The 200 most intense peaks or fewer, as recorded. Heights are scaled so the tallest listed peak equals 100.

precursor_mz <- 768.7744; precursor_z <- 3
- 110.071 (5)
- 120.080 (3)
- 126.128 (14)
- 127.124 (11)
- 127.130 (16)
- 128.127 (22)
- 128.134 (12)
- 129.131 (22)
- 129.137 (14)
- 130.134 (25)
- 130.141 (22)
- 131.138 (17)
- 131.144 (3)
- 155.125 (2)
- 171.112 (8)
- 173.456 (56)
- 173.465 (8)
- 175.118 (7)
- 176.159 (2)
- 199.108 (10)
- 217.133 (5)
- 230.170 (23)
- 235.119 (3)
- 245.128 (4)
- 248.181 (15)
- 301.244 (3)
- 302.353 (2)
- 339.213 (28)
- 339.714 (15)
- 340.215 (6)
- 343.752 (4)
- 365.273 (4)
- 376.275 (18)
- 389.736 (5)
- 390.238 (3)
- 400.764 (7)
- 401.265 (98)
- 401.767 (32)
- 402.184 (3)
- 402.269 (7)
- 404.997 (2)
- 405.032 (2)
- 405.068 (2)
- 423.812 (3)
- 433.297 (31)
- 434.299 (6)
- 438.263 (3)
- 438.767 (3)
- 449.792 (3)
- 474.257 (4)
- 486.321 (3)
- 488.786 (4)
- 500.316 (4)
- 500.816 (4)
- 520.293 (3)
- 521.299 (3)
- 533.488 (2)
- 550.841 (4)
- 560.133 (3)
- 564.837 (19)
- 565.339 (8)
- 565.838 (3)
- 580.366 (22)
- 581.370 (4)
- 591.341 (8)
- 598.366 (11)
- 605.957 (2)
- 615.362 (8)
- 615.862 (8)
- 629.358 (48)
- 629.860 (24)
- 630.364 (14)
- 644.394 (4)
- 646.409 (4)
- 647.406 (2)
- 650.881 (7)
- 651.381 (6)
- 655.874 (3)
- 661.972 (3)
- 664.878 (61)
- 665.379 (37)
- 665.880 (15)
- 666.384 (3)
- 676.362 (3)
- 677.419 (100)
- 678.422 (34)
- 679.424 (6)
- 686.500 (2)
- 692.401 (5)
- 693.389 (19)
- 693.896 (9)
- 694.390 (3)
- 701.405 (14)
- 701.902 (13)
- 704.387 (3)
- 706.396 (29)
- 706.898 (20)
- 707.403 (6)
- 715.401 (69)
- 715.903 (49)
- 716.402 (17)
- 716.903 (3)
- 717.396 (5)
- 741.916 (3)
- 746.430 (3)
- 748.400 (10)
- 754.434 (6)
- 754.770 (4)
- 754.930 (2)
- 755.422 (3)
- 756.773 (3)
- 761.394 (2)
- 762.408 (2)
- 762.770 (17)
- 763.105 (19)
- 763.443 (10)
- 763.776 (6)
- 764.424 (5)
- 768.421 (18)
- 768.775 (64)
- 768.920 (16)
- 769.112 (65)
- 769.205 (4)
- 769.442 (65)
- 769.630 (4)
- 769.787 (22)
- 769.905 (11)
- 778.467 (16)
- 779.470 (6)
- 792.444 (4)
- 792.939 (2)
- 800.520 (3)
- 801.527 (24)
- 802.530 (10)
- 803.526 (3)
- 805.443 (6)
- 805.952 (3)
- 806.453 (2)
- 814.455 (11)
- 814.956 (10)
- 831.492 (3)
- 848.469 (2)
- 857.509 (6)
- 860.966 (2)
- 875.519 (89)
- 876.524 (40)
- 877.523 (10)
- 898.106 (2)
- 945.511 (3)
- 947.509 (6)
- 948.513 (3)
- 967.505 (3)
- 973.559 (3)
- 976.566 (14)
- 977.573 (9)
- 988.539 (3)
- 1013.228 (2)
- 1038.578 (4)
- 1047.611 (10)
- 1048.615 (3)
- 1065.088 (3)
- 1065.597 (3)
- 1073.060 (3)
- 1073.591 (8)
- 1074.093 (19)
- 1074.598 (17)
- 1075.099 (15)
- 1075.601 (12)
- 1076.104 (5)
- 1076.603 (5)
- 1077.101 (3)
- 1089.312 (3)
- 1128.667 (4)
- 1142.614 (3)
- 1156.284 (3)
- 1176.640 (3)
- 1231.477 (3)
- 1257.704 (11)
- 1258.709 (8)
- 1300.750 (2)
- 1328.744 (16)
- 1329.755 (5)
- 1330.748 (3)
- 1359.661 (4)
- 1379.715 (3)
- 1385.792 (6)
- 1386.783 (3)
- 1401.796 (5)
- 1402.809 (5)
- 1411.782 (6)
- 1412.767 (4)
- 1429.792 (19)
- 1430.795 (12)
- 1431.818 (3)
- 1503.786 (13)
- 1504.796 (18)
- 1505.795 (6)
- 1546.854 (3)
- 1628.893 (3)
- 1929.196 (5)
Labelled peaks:
m/z 120.080: imm(F)
m/z 126.128: reporter ion
m/z 127.124: reporter ion
m/z 127.130: reporter ion
m/z 128.127: reporter ion
m/z 128.134: reporter ion
m/z 129.131: reporter ion
m/z 129.137: reporter ion
m/z 130.134: reporter ion
m/z 130.141: reporter ion
m/z 131.138: reporter ion
m/z 131.144: reporter ion
m/z 171.112: int PT-CO
m/z 199.108: int PT
m/z 217.133: int PF-CO
m/z 230.170: tag ion
m/z 245.128: int PF
m/z 301.244: a1
m/z 339.213: y4 2+
m/z 339.714: y4 2+ M+1
m/z 340.215: y4 2+ M+2
m/z 343.752: b2 2+
m/z 376.275: y1
m/z 389.736: y5 2+
m/z 390.238: y5 2+ M+1
m/z 401.265: b3 2+
m/z 401.767: b3 2+ M+1
m/z 402.269: b3 2+ M+2
m/z 433.297: y2
m/z 434.299: y2 M+1
m/z 438.263: y6 2+
m/z 449.792: b4 2+
m/z 488.786: y7 2+
m/z 500.316: b5 2+
m/z 500.816: b5 2+ M+1
m/z 564.837: b6 2+
m/z 565.339: b6 2+ M+1
m/z 565.838: b6 2+ M+2
m/z 580.366: y3
m/z 581.370: y3 M+1
m/z 629.358: b7 2+
m/z 629.860: b7 2+ M+1
m/z 630.364: b7 2+ M+2
m/z 655.874: b8-H2O 2+
m/z 664.878: b8 2+
m/z 665.379: b8 2+ M+1
m/z 665.880: b8 2+ M+2
m/z 666.384: b8 2+ M+3
m/z 677.419: y4
m/z 678.422: y4 M+1
m/z 679.424: y4 M+2
m/z 686.500: b2
m/z 706.396: b9-H2O 2+
m/z 706.898: b9-H2O 2+ M+1
m/z 707.403: b9-H2O 2+ M+2
m/z 715.401: b9 2+
m/z 715.903: b9 2+ M+1
m/z 716.402: b9 2+ M+2
m/z 716.903: b9 2+ M+3
m/z 762.770: precursor-H2O 3+
m/z 763.105: precursor-H2O 3+ M+1
m/z 763.443: precursor-H2O 3+ M+2
m/z 763.776: precursor-H2O 3+ M+3
m/z 768.775: precursor 3+
m/z 769.112: precursor 3+ M+1
m/z 769.442: precursor 3+ M+2
m/z 778.467: y5
m/z 779.470: y5 M+1
m/z 801.527: b3
m/z 802.530: b3 M+1
m/z 805.443: b11-H2O 2+
m/z 805.952: b11-H2O 2+ M+1
m/z 806.453: b11-H2O 2+ M+2
m/z 814.455: b11 2+
m/z 814.956: b11 2+ M+1
m/z 857.509: y6-H2O
m/z 875.519: y6
m/z 876.524: y6 M+1
m/z 877.523: y6 M+2
m/z 976.566: y7
m/z 977.573: y7 M+1
m/z 988.539: y14 2+
m/z 1047.611: y8
m/z 1048.615: y8 M+1
m/z 1128.667: b6
m/z 1176.640: y9
m/z 1257.704: b7
m/z 1258.709: b7 M+1
m/z 1300.750: a8
m/z 1328.744: b8
m/z 1329.755: b8 M+1
m/z 1330.748: b8 M+2
m/z 1401.796: a9
m/z 1402.809: a9 M+1
m/z 1411.782: b9-H2O
m/z 1412.767: b9-NH3
m/z 1429.792: b9
m/z 1430.795: b9 M+1
m/z 1503.786: y12
m/z 1504.796: y12 M+1
m/z 1505.795: y12 M+2
Best hit: (+229.16)-VK(+229.16)DPTEEATPTPFGK(+229.16)
Match confidence: very high
Next best: none in contention
PTMs: a TMT 6/10/11-plex tag on the N-terminus, a TMT 6/10/11-plex tag on K2 and a TMT 6/10/11-plex tag on K15 | Elemental formula: C96[13C]12H173N20[15N]3O31 | Calculated mass: 2303.2981 Da | Taxon: Homo sapiens | Measured neutral mass: 2303.301 Da | Residues whose order the peaks leave open: none

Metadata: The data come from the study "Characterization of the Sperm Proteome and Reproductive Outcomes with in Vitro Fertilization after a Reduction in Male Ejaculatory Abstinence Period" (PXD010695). The sample originates from Homo sapiens. The sample: material: sperm from semen; clinical group: normal. Protein digestion was performed with trypsin. Instrument = Orbitrap Fusion; fragmentation = HCD.